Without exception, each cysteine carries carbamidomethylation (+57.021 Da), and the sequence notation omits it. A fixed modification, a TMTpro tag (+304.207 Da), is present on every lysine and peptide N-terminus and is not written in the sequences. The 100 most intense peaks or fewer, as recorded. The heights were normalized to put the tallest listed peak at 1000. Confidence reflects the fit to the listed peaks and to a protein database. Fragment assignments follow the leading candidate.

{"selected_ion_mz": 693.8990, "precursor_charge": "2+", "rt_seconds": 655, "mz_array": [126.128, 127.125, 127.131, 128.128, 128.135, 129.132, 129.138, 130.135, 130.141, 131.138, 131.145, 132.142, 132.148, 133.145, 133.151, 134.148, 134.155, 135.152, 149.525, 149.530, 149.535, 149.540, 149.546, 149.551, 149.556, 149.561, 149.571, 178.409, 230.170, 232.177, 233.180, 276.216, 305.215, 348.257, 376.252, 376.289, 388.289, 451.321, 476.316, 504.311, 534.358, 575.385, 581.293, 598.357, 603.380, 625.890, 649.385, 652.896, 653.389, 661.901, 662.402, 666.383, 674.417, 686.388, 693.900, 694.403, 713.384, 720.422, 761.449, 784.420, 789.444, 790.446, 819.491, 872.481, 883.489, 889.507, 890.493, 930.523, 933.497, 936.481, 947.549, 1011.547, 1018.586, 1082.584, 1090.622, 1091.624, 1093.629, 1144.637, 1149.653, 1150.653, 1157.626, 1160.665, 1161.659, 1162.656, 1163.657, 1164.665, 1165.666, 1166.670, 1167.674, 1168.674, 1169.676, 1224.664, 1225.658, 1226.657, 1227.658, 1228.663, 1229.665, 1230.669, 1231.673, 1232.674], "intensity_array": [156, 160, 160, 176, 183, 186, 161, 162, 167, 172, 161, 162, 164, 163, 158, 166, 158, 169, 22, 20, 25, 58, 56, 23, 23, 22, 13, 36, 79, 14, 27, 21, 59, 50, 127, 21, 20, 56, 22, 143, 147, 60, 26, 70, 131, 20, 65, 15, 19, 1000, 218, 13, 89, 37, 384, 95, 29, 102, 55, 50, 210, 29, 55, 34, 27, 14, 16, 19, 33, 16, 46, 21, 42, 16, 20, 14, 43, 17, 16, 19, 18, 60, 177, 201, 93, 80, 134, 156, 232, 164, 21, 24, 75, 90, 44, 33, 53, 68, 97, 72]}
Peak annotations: y(1) +K = 451.321; y(2) +M[+15.9949] = 598.357; y(3) +D = 713.384; y(4) +A = 784.420; y(5) +V = 883.489; y(6) +Q = 1011.547; b(1) +A = 376.252; b(2) +Q = 504.311; b(3) +V = 603.380; b(4) +A = 674.417; b(5) +D = 789.444; b(6) +M[+15.9949] = 936.481; y(2)-CH4SO = 534.358; y(3)-CH4SO = 649.385; y(4)-CH4SO = 720.422; y(5)-CH4SO = 819.491; y(6)-CH4SO = 947.549; b(6)-CH4SO = 872.481; a(1) = 348.257; a(2) = 476.316; a(3) = 575.385; a(5) = 761.449; prec-CH4SO++ = 661.901; prec++ = 693.900; intact tag = 305.215; tag reporter = 126.128; tag reporter = 127.125; tag reporter = 127.131; tag reporter = 128.128; tag reporter = 128.135; tag reporter = 129.132; tag reporter = 129.138; tag reporter = 130.135; tag reporter = 130.141; tag reporter = 131.138; tag reporter = 131.145; tag reporter = 132.142; tag reporter = 132.148; tag reporter = 133.145; tag reporter = 133.151; tag reporter = 134.148; tag reporter = 134.155; tag reporter = 135.152; prec-CH4SO++ iso1 = 662.402; prec++ iso1 = 694.403; b(5) iso1 = 790.446
Suggested sequence: AQVADM[+15.9949]K
Assignment confidence: 0.99
PTMs: oxidation on M6; Molecular formula: C47[13C]14H105N11[15N]4O18S; Bonds covered: 6 of 6; From protein: Myosin-9 (MYH9, P35579); Species: Homo sapiens; Measured neutral mass: 1385.783 Da; Stretches of unproven order: none

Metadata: The sample under study is from Homo sapiens. Recorded for this sample: strain: HCT116; material: cell lysate; extract: soluble fraction after 48-58 °C heat gradient; multiplexed treatments: water control, O-acetyl-ADP-ribose, ADP-ribose, nicotinamide, NAD, AMP (1 mM each). Proteolytic enzyme: trypsin. MS instrument: Orbitrap Fusion Lumos | fragmentation: HCD.